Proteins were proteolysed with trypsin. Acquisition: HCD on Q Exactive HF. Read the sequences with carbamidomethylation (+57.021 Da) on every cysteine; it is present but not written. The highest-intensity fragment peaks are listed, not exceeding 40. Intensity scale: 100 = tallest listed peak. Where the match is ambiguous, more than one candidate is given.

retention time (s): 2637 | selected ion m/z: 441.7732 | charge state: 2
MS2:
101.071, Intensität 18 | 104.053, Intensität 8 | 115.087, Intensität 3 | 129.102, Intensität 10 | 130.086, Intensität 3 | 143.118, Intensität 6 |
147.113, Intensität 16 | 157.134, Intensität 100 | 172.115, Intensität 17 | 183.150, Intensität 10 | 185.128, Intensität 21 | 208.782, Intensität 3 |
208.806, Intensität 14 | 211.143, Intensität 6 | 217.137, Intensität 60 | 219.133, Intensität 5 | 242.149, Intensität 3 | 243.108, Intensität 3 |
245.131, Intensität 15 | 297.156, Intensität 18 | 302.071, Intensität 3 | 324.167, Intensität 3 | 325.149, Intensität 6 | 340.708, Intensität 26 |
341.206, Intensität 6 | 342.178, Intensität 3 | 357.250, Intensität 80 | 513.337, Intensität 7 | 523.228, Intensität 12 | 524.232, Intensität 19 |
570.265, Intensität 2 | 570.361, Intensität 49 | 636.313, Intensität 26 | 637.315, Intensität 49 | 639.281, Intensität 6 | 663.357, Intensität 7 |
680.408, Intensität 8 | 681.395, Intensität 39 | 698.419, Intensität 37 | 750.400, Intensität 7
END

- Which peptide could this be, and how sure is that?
  AIQGGVPIK (very high, 99%)

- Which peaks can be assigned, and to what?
  101.071 = Q immonium; 129.102 = y1-H2O+; 130.086 = y1-NH3+; 147.113 = y1+; 157.134 = a2+; 183.150 = internal PI-CO; 185.128 = b2+; 211.143 = internal PI; 242.149 = internal IQ; 243.108 = internal QGG; 342.178 = internal QGGV; 357.250 = y3+; 513.337 = y5+; 570.361 = y6+; 681.395 = y7-NH3+; 698.419 = y7+

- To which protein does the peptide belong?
  PTS system mannose-specific EIIAB component (BSQ49_11165, A0A3Q8CAH5, Liquorilactobacillus hordei), residues 247 to 255.

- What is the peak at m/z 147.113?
  Ion: y1+. m/z: 147.113. Corresponds to the last residue (K), charge 1+.

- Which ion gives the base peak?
  Assignment for m/z 157.134: a2+, i.e. the first 2 residues (AI), charge 1+, minus CO.

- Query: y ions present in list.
  y1, y3, y5, y6 and y7.